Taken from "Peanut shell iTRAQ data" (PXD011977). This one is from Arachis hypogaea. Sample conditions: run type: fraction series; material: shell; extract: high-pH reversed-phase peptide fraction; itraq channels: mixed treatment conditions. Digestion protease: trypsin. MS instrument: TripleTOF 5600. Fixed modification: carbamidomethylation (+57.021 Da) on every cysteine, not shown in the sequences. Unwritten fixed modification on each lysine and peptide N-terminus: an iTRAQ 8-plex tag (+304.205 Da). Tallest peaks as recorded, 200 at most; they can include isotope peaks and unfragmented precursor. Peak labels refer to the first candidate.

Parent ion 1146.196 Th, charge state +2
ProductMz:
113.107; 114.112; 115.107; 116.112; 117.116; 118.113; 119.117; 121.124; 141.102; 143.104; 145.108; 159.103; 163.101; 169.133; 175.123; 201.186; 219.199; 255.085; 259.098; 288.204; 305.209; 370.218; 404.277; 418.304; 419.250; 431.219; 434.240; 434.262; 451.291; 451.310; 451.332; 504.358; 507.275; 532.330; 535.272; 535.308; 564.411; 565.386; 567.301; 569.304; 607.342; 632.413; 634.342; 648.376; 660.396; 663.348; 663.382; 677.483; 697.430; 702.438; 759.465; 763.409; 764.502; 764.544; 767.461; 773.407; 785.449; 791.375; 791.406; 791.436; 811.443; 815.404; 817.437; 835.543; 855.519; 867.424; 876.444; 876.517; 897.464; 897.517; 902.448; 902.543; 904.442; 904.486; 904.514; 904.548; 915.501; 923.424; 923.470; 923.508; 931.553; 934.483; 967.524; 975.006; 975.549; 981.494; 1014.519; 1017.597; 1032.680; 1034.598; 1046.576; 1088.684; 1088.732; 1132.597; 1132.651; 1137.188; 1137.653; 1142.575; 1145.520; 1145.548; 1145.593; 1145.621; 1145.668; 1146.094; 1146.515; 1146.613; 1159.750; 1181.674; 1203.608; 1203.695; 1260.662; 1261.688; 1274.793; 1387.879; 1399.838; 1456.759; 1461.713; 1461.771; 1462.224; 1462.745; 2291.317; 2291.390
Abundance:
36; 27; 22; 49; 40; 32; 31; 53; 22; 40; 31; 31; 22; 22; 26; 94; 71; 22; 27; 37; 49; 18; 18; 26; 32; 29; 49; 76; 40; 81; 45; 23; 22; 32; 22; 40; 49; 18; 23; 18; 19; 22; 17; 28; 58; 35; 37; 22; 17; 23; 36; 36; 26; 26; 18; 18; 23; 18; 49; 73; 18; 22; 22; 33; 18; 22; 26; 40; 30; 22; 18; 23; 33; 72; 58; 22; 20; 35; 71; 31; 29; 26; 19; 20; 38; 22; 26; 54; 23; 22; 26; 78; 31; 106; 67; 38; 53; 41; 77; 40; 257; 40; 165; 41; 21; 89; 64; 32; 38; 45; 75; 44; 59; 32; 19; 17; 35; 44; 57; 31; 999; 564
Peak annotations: [(113.107, "reporter ion"), (114.112, "reporter ion"), (115.107, "reporter ion"), (116.112, "reporter ion"), (117.116, "reporter ion"), (118.113, "reporter ion"), (119.117, "reporter ion"), (305.209, "cleaved tag"), (434.262, "b1"), (451.310, "y1"), (535.308, "b2"), (564.411, "y2"), (663.348, "b3"), (677.483, "y3"), (764.502, "y4"), (773.407, "b4-H2O"), (791.406, "b4"), (835.543, "y5"), (904.514, "b5"), (1017.597, "b6"), (1088.684, "y8"), (1132.597, "b7"), (1137.188, "prec-H2O++"), (1137.653, "prec-NH3++"), (1159.750, "y9"), (1260.662, "b9"), (1456.759, "b11"), (2291.317, "prec")]
Shortlist:
1. ETQQLLDAGPVASLLK	confident
Mods: only the fixed ones
Elemental formula: C88[13C]14H175N25[15N]2O31
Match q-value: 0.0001
Order not fixed by the main ion series: P10-V11